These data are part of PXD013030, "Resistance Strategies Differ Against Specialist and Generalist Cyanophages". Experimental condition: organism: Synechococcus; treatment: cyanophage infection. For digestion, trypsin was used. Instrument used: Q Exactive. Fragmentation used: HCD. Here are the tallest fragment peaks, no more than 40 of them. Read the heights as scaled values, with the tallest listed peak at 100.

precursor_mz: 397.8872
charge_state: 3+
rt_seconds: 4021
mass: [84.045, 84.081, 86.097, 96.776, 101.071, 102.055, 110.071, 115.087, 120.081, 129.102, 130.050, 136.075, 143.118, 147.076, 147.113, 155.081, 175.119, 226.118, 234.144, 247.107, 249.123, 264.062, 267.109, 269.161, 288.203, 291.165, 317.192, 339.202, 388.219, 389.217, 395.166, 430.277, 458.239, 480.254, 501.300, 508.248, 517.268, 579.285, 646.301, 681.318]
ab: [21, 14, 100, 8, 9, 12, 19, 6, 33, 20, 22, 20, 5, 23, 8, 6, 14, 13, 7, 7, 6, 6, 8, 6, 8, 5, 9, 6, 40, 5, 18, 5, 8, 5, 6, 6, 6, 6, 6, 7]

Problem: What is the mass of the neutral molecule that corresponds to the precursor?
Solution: Subtract 1.00728 from the m/z and multiply the result by 3: 1190.640 Da.

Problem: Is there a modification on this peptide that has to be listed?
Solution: None.

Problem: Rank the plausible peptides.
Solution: HEGAIAKPQLQ
Match probability: 0.99

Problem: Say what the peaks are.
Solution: y1 (147.08), y3 (388.22), b2 (267.11), b4 (395.17), b5 (508.25), b6 (579.29), y1-NH3 (130.05), b9-NH3++ (458.24), a5 (480.25), int PQ (226.12), int PQL (339.20), immonium E-H2O (84.05), immonium K-NH3 (84.08), immonium L/I (86.10), immonium Q (101.07), immonium E (102.06), immonium H (110.07)

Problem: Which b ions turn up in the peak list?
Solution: b2, b4, b5 and b6.